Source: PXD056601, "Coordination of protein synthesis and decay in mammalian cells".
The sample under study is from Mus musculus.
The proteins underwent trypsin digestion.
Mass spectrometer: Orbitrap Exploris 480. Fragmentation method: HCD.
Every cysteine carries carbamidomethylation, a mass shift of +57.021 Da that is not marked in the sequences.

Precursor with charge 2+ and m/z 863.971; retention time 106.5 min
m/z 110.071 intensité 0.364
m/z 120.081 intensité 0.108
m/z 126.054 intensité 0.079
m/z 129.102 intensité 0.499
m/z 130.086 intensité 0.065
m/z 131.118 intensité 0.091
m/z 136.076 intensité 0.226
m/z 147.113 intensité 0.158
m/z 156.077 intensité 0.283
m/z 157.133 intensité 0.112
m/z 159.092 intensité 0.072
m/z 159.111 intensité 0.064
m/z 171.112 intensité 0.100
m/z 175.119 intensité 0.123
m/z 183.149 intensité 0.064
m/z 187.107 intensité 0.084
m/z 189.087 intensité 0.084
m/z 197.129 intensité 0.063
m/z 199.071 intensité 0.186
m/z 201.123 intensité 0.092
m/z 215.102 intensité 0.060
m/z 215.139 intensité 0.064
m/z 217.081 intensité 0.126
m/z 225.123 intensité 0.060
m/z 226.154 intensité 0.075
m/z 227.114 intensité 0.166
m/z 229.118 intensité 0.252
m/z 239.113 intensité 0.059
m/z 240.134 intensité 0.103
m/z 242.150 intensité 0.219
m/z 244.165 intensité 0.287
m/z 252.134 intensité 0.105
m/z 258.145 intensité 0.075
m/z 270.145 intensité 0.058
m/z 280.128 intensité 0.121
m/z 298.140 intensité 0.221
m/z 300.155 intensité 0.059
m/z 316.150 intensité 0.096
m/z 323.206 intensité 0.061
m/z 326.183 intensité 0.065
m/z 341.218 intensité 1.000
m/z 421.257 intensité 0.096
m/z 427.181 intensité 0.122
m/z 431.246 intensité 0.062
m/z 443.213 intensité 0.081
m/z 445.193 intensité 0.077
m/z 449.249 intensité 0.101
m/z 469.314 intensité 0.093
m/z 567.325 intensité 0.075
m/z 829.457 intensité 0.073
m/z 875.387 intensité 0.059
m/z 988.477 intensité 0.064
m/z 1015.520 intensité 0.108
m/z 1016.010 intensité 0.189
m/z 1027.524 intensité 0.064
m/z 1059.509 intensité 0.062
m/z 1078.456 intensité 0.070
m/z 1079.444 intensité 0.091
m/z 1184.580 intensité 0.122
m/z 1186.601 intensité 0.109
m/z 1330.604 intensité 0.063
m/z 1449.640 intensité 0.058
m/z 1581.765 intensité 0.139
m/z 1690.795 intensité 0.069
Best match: VAEKLDEIYVAGLVAH [90%]
Modifications: none
Monoisotopic mass: 1725.9301 Da
Bond coverage: 8 of 15
Cleavage: one end was not made by the enzyme
Order taken from the database: V1-A2, K4-L5, D6-I8, Y9-V10, A11-L13
Peak annotations:
immonium H	110.071
immonium Y	136.076
y1+	156.077
b2+	171.112
y2+	227.114
b3+	300.155
y3+	326.183
y4-H2O+	421.257
y6+	567.325
y8+	829.457
y11+	1186.601